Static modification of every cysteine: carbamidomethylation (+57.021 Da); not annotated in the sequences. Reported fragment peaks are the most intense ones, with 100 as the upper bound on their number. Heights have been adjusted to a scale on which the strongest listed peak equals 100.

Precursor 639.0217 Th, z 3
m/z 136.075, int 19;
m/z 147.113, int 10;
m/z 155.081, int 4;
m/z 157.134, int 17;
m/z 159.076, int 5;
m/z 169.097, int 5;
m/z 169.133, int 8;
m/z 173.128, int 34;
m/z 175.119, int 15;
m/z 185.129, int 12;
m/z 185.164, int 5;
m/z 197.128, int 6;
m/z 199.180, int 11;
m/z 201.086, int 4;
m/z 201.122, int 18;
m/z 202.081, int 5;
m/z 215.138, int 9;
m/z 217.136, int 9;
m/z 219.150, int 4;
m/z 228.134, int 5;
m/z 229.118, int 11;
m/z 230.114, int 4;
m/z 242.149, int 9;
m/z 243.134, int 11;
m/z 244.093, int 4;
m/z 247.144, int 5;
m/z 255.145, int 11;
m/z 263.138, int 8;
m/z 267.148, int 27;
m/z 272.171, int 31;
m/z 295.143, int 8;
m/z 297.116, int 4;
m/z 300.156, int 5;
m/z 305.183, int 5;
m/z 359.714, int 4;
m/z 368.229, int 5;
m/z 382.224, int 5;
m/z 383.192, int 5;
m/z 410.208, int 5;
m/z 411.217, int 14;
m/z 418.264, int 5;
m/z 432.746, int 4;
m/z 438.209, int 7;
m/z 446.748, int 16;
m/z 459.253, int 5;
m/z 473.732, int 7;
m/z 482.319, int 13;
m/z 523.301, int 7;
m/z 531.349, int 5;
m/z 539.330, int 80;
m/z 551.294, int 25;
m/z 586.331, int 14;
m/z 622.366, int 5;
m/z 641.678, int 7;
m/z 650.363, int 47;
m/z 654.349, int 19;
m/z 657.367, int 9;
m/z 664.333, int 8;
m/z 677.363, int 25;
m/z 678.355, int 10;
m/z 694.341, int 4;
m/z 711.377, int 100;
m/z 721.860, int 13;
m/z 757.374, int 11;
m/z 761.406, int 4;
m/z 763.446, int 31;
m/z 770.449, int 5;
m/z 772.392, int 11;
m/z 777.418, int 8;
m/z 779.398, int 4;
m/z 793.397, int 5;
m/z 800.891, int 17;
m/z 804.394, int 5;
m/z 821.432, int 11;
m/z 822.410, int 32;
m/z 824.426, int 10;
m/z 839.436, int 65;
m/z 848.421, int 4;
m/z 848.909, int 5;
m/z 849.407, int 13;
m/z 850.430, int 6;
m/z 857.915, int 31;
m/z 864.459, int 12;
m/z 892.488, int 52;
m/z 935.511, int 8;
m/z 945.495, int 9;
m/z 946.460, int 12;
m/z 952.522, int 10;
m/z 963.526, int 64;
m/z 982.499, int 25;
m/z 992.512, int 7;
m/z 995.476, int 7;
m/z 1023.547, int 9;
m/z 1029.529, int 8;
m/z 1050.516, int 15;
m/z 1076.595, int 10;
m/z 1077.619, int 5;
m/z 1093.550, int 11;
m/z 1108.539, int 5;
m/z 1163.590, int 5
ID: AATHGLVLEALQGDGPLPR, 0.99
Precursor error: +5.7 ppm
Matched intensity: 53%
Observed mass: 1914.043 Da
Order taken from the database: A1-G5, G13-D14, G15-L17
Matched peaks:
155.081 → GP internal
157.134 → AL-CO internal
175.119 → y1
185.129 → AL internal
201.086 → EA internal
215.138 → LE-CO internal
242.149 → LQ internal
243.134 → LE internal
255.145 → y2-NH3
267.148 → b6-H2O(2+)
272.171 → y2
368.229 → y3-NH3
382.224 → b8(2+)
383.192 → DGPL internal
411.217 → y8-H2O(2+)
438.209 → b5
446.748 → b9(2+)
523.301 → a6
539.330 → y5
551.294 → b6
622.366 → a7
650.363 → b7
711.377 → y7
763.446 → b8
821.432 → y8-H2O
822.410 → y8-NH3
839.436 → y8
892.488 → b9
952.522 → y9
963.526 → b10

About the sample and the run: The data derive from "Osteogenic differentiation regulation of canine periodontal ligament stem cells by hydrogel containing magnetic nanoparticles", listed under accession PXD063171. Taxon: Canis lupus lupus. Sample conditions: material: periodontal ligament stem cells. The digestion used trypsin. The mass spectrometer was Q Exactive.